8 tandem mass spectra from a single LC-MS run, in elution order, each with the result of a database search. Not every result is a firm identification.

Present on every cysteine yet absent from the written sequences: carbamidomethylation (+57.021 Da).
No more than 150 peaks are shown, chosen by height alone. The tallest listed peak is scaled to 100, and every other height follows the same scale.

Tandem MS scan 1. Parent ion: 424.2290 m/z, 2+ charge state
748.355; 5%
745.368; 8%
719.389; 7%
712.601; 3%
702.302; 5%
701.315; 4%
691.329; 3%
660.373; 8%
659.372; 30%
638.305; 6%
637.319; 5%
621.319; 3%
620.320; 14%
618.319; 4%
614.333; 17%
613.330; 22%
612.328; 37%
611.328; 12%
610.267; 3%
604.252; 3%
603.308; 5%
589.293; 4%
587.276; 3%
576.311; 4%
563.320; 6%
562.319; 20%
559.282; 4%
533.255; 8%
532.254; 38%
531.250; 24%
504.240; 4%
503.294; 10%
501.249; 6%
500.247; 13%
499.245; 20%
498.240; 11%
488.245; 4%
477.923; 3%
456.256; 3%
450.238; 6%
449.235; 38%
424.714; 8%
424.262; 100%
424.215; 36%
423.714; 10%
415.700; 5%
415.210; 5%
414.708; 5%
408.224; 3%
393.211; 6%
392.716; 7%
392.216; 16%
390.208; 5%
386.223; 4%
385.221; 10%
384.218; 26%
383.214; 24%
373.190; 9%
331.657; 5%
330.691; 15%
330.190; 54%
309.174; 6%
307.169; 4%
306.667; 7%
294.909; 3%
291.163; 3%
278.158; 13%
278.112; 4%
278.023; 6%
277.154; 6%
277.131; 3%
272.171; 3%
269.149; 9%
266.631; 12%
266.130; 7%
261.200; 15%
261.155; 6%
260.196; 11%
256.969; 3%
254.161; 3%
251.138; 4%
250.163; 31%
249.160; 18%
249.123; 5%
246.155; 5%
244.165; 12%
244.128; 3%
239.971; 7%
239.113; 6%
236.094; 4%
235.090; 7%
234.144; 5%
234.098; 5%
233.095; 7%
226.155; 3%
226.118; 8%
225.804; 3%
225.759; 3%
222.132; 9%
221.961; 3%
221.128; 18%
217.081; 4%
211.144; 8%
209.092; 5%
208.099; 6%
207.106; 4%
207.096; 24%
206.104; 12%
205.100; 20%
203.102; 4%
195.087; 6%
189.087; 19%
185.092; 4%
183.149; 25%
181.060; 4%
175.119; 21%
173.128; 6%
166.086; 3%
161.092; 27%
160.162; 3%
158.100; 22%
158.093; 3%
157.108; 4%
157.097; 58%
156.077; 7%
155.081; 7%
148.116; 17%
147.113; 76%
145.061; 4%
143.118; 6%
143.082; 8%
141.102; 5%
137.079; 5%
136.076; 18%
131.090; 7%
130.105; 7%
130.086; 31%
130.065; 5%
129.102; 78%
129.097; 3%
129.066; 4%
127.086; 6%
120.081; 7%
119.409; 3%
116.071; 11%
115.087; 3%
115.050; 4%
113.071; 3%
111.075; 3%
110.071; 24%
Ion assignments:
147.11	y1 +K
234.14	y2 +S
392.22	y4 +SA
449.24	y5 +G
562.32	y6 +I
659.37	y7 +P
330.19	y7(2+)
189.09	b2 +TS
129.10	y1-18
130.09	y1-17
161.09	a2
130.11	y1-18+i
131.09	y1-17+i
148.12	y1+i
330.69	y7(2+)+i
450.24	y5+i
563.32	y6+i
660.37	y7+i
Matches: {"TSPIGSASK": "90%"}
Modifications: none
Formula: C35H62N10O14
Cleavages seen: 6 of 8
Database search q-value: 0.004
Species: Phaffia rhodozyma
Residues the ladder does not order: T1-S2, S6-A7

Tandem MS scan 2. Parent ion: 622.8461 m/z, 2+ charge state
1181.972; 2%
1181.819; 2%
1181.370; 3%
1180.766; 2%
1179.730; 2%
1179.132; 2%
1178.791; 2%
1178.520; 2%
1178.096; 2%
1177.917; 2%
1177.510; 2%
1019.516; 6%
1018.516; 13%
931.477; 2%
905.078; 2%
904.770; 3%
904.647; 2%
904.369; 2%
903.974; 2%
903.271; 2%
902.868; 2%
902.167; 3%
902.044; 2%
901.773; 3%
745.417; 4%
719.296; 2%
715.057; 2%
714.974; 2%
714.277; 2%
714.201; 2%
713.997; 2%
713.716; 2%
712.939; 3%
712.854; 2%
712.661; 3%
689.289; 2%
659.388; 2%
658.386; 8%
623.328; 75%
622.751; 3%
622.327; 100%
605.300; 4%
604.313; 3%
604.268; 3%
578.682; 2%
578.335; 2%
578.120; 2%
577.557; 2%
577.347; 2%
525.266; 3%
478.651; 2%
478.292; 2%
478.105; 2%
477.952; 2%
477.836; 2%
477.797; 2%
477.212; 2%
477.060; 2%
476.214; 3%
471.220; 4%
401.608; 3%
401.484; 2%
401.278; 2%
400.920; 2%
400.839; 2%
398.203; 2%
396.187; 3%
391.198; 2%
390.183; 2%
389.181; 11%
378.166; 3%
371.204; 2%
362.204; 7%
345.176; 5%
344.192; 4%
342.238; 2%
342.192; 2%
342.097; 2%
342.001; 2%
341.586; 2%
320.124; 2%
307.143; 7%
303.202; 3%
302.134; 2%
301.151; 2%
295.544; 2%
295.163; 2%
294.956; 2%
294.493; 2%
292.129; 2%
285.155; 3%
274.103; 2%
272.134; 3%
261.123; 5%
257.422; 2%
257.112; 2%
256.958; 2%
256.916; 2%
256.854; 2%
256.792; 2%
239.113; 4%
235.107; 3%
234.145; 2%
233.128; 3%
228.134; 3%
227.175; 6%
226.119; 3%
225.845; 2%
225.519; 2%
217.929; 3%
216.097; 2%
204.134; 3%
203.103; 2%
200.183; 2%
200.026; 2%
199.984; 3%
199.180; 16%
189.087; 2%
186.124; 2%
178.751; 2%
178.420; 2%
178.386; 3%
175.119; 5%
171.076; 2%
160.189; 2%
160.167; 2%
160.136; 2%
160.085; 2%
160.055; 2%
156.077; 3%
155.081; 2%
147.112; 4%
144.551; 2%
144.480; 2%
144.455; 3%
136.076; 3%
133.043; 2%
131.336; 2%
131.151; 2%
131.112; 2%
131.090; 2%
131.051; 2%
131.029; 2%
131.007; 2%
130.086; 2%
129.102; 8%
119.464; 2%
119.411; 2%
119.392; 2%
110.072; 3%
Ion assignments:
147.11	y1 +K
658.39	y5
745.42	y6 +S
931.48	y8 +GE
1018.52	y9 +S
227.18	b2 +LI
129.10	y1-18
130.09	y1-17
199.18	a2
200.18	a2+i
659.39	y5+i
1019.52	y9+i
Matches: {"LISGESPAK(gg)TK": "75%"}

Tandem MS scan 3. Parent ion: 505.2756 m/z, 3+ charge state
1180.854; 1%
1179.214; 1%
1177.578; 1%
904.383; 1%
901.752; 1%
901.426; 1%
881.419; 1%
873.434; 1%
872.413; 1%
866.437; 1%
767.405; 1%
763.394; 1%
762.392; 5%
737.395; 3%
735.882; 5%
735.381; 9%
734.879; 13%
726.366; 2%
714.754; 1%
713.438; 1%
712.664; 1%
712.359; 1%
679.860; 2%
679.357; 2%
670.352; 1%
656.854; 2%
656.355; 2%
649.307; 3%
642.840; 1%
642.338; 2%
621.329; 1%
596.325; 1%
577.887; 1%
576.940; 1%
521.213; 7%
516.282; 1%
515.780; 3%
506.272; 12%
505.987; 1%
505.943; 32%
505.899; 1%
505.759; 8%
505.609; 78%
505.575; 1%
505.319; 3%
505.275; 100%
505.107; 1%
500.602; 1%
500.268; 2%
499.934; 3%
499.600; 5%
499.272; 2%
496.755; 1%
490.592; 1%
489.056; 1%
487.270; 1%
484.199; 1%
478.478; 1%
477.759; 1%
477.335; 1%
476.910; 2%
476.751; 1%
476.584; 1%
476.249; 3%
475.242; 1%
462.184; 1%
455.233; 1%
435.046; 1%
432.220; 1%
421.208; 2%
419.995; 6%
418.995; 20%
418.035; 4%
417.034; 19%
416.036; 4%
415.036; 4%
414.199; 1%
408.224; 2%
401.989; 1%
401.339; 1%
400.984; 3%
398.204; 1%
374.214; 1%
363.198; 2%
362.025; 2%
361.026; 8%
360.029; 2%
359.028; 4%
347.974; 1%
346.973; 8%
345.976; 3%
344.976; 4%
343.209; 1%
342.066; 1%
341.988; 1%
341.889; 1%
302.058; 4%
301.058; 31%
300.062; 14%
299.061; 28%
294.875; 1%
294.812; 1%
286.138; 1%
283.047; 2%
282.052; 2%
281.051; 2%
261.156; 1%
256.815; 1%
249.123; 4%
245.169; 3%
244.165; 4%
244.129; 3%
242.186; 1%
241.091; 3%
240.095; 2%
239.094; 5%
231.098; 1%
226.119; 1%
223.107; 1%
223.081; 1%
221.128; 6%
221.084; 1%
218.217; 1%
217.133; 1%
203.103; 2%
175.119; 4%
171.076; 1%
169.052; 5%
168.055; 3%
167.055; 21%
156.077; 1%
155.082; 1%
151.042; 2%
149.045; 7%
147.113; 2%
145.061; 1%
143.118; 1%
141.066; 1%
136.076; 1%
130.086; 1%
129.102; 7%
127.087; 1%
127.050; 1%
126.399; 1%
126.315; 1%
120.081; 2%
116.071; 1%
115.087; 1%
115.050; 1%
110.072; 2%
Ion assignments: none made
Matches: not identified

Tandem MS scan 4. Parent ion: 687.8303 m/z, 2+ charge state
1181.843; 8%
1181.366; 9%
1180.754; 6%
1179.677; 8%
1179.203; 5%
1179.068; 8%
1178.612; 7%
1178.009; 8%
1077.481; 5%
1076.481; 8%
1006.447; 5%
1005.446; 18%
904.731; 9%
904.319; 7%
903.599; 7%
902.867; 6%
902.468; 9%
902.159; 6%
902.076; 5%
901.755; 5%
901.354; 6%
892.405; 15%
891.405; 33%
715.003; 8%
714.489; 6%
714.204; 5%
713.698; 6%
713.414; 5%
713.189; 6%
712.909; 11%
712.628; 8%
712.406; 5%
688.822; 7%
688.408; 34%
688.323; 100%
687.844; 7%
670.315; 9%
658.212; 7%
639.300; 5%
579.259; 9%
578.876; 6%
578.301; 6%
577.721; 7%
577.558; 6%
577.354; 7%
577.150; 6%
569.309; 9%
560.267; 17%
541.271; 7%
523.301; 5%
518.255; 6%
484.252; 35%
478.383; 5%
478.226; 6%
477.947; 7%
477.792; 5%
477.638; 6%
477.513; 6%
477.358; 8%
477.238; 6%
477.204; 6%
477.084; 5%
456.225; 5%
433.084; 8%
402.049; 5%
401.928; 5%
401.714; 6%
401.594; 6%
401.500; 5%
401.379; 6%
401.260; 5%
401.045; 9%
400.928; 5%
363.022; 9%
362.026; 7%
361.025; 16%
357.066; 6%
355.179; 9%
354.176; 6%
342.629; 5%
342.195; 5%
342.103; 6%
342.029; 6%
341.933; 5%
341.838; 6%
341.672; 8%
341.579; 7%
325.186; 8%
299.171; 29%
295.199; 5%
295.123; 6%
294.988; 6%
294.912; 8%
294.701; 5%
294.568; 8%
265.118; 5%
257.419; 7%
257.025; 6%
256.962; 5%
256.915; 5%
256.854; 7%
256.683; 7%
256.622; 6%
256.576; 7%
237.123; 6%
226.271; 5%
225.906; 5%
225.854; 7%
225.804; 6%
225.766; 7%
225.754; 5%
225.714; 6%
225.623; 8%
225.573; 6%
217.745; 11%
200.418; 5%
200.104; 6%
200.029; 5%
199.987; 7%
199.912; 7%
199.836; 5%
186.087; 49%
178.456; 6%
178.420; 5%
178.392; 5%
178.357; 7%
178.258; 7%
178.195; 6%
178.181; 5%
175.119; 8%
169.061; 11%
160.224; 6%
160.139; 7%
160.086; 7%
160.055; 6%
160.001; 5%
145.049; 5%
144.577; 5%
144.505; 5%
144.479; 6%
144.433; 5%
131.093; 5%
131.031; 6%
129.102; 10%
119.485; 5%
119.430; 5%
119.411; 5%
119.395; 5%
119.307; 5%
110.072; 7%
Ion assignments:
579.26	y5
891.41	y8 +PNT
1005.45	y9 +N
1076.48	y10 +A
186.09	b2 +AN
299.17	b3 +L
484.25	b5 +AN
129.10	y1-18
169.06	b2-17
892.41	y8+i
1006.45	y9+i
1077.48	y10+i
Matches: {"ANLANPNTSEESK": "70%"}

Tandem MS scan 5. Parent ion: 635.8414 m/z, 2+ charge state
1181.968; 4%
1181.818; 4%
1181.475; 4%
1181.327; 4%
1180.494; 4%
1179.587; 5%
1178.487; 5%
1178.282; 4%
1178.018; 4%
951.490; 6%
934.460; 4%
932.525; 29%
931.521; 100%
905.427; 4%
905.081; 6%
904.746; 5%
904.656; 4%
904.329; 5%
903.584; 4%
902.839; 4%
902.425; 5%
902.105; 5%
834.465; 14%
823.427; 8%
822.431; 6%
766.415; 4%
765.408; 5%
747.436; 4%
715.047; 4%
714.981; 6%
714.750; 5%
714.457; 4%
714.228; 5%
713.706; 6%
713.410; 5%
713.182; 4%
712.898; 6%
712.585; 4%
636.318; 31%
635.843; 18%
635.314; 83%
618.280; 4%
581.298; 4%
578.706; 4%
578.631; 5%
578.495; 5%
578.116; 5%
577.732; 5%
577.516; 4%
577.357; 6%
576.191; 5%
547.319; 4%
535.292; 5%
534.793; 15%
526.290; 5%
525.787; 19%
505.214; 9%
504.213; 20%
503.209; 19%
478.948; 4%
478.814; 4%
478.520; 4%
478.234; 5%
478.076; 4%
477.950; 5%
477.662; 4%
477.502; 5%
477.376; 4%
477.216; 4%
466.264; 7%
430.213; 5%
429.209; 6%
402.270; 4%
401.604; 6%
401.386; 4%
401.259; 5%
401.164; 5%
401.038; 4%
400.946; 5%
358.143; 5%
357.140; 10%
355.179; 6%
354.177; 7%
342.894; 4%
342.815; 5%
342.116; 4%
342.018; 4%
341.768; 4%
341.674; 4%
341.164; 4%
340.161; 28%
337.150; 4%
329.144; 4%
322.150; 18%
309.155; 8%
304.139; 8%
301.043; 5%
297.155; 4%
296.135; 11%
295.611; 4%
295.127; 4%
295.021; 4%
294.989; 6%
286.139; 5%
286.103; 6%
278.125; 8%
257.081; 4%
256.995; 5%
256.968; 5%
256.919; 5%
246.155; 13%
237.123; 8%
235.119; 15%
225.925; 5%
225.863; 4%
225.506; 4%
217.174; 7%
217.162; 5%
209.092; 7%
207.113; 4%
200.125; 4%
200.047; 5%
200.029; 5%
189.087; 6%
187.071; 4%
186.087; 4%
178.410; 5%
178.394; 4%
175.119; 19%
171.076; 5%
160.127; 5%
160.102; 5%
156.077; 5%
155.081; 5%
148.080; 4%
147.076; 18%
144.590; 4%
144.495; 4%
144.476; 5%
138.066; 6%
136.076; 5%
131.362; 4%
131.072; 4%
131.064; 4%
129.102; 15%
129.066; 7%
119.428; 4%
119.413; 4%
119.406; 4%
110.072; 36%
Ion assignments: none made
Matches: no peptide assigned

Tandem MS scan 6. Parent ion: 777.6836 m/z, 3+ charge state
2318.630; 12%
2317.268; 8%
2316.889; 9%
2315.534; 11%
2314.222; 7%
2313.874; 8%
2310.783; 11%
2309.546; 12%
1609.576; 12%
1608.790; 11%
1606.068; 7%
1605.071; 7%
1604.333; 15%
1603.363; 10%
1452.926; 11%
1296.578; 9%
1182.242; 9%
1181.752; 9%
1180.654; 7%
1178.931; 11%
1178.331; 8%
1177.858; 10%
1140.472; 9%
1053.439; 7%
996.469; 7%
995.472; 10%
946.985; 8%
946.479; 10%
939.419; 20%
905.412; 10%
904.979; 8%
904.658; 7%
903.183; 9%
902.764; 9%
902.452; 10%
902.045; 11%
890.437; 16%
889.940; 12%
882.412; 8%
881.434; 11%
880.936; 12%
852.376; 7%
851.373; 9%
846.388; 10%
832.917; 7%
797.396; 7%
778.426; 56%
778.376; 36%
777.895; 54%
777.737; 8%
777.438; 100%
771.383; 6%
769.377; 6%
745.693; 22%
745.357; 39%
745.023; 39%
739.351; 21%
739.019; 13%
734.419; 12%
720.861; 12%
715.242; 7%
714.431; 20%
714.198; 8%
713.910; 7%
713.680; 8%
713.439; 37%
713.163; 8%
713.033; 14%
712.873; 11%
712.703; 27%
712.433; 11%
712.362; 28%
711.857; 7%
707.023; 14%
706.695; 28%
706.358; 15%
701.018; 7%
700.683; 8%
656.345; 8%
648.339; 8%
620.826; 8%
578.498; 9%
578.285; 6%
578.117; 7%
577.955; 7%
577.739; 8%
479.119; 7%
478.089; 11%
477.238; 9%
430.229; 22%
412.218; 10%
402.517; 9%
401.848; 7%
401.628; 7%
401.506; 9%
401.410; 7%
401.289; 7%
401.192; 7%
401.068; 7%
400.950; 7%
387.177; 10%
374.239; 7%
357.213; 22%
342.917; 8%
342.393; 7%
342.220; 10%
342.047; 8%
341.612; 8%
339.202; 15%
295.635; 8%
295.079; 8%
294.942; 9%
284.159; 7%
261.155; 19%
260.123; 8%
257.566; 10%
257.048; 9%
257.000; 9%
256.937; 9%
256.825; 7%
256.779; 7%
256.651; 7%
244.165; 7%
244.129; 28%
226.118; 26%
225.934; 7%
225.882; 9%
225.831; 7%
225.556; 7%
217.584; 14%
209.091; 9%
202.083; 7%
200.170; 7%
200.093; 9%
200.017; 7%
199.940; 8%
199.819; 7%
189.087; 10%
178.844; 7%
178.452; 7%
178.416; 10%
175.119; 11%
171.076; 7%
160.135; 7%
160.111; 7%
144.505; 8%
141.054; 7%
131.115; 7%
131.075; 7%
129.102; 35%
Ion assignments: none made
Matches: unknown

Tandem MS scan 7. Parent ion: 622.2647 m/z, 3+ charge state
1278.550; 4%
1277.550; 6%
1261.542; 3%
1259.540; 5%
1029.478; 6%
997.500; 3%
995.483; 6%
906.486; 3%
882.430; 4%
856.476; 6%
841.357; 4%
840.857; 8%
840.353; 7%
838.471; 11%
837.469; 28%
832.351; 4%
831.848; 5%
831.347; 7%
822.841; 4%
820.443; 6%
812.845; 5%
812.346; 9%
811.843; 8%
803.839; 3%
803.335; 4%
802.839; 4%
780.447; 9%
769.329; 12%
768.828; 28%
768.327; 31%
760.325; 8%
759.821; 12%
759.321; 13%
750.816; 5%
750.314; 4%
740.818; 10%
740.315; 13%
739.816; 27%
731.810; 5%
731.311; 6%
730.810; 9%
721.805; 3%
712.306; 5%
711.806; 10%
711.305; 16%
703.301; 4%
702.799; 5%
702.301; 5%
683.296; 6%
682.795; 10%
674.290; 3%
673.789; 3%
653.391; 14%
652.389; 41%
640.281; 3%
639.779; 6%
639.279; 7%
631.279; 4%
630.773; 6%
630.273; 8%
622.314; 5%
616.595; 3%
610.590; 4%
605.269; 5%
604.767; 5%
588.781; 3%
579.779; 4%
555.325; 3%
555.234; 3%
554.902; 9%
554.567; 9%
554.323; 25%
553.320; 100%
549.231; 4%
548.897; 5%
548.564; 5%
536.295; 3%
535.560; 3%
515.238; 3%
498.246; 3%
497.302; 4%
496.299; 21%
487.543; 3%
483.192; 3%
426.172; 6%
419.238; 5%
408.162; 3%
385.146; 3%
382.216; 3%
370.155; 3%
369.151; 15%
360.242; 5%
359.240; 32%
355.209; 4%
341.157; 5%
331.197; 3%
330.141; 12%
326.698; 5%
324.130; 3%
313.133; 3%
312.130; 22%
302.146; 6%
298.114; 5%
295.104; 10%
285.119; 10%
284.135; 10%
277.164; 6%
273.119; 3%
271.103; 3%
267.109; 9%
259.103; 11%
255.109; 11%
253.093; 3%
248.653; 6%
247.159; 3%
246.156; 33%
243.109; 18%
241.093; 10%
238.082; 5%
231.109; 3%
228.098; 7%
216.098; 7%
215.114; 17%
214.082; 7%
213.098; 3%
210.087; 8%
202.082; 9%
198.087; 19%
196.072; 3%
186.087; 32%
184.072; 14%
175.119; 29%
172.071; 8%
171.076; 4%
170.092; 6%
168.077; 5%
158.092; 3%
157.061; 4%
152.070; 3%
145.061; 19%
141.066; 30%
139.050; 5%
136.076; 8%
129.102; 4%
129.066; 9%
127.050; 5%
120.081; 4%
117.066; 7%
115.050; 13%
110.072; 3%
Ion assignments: none made
Matches: unknown

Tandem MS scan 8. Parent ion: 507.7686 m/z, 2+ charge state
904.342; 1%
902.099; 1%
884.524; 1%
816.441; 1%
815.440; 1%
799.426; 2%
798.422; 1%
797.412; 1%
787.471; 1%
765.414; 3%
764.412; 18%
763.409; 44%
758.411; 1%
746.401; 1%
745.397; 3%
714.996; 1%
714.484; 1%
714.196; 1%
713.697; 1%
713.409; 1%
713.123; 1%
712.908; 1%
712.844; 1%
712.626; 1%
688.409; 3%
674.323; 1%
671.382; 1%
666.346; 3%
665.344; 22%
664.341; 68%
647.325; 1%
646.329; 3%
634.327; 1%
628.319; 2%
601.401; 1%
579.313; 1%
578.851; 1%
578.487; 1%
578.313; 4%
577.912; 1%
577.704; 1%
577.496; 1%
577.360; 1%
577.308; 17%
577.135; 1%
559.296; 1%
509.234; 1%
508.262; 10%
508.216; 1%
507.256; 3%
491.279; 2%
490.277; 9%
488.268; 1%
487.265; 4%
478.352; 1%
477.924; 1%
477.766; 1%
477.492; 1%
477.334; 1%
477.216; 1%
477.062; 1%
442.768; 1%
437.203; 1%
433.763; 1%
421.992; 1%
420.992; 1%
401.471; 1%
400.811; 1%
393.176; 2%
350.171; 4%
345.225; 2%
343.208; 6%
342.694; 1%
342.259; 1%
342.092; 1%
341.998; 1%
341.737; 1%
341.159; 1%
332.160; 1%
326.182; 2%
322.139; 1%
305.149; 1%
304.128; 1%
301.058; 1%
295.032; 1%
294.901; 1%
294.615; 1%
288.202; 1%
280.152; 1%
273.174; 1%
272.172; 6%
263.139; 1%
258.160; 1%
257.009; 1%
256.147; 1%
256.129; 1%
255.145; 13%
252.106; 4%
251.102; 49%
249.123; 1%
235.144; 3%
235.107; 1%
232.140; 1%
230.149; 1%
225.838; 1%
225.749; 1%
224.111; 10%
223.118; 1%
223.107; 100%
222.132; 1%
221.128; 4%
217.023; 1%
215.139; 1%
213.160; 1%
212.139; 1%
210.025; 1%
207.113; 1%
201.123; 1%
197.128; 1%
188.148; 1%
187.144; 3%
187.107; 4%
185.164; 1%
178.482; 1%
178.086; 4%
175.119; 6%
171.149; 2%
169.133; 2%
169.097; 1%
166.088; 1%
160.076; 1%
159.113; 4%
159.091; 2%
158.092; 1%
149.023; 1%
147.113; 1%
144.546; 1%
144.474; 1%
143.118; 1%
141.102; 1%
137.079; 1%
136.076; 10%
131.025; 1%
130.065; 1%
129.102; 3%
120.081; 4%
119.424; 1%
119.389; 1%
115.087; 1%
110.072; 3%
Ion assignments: none made
Matches: no reliable match
Some peaks fit a peptide that may have been co-isolated: SYVSSFAPR (2+), giving y1 175.12, b2 251.10, y2 272.17, y3 343.21, b3 350.17, b4 437.20, y4 490.28, y5 577.31, y6 664.34, y7 763.41

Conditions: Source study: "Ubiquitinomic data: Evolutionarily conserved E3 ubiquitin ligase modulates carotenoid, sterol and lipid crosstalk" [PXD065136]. The analysed material came from Phaffia rhodozyma. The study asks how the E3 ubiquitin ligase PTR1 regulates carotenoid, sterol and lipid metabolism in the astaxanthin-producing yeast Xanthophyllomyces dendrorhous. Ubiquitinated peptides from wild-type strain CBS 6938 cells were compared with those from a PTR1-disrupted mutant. Recorded for this sample: strain: CBS 6938; material: cells; time: 12 h culture; extract: K-ε-GG ubiquitin remnant peptide enrichment. Protein cleavage by trypsin. Mass spectrometer Q Exactive HF-X, fragmentation HCD.